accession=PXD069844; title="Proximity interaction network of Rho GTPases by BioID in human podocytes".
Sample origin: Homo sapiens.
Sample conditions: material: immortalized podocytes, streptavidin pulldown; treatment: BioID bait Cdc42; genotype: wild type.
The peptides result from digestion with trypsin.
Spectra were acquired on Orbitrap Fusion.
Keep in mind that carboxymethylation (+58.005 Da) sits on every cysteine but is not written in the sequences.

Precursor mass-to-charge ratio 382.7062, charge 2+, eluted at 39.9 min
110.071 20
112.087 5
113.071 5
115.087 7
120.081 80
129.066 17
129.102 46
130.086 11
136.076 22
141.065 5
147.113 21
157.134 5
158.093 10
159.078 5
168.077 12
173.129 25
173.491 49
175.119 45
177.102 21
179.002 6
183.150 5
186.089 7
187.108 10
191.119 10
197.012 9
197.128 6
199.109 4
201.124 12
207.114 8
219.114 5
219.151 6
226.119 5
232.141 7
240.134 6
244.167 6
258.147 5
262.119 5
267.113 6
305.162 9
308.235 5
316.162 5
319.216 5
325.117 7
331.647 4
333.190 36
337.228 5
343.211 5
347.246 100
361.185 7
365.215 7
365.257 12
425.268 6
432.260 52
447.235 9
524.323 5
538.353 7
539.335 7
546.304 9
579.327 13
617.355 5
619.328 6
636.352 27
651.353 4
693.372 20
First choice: AGGFVTGR
Posterior probability: 0.99
Mods: none
Monoisotopic mass: 763.3977 Da
Precursor error: +0.2 ppm
Bonds covered: 7 of 7
Protein: DNA-directed RNA polymerase I subunit RPA1 (POLR1A, O95602)
Protein positions: 947-954
Observed mass: 763.398 Da
Residues the ladder does not order: none
Fragment matches:
* 112.087 = immonium R-NH3
* 120.081 = immonium F
* 129.066 = b(2)
* 158.093 = a(3)
* 168.077 = b(3)-H2O
* 175.119 = y(1)
* 186.089 = b(3)
* 232.141 = y(2)
* 240.134 = internal-VTG-H2O
* 258.147 = internal-VTG
* 262.119 = internal-GGF
* 316.162 = y(3)-NH3
* 333.190 = y(3)
* 432.260 = y(4)
* 579.327 = y(5)
* 619.328 = y(6)-NH3
* 636.352 = y(6)
* 693.372 = y(7)